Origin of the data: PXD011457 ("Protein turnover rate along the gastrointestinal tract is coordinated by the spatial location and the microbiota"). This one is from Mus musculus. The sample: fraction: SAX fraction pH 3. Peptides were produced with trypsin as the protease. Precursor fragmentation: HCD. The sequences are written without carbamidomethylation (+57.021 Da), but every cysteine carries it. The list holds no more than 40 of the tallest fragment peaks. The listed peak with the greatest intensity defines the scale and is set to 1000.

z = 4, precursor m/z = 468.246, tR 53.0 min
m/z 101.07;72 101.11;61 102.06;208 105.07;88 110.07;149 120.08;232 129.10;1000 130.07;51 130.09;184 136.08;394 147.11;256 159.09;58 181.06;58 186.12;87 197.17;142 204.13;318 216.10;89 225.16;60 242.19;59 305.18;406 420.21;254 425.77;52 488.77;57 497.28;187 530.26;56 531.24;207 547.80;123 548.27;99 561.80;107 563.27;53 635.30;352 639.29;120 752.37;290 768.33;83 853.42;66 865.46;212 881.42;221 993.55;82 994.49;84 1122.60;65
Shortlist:
1) KLIGRYFDEISQDTGK [90%]
Elemental formula: C83H132N22O27
Calculated monoisotopic mass: 1868.9632 Da
Explained intensity: 73%
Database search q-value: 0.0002
Precursor neutral mass: 1868.955 Da
Order not fixed by the main ion series: K1-L2, I3-D8
Marked peaks:
147.11: y1
204.13: y2
305.18: y3
420.21: y4
548.27: y5
635.30: y6
242.19: b2
993.55: b8
497.28: b8^2
1122.60: b9
561.80: b9^2
129.10: y1-H2O
130.09: y1-NH3
186.12: y2-H2O
530.26: y5-H2O
531.24: y5-NH3
225.16: b2-NH3
488.77: b8-NH3^2
101.11: a1
216.10: internal-SQ
101.07: imm. Q
102.06: imm. E
120.08: imm. F
136.08: imm. Y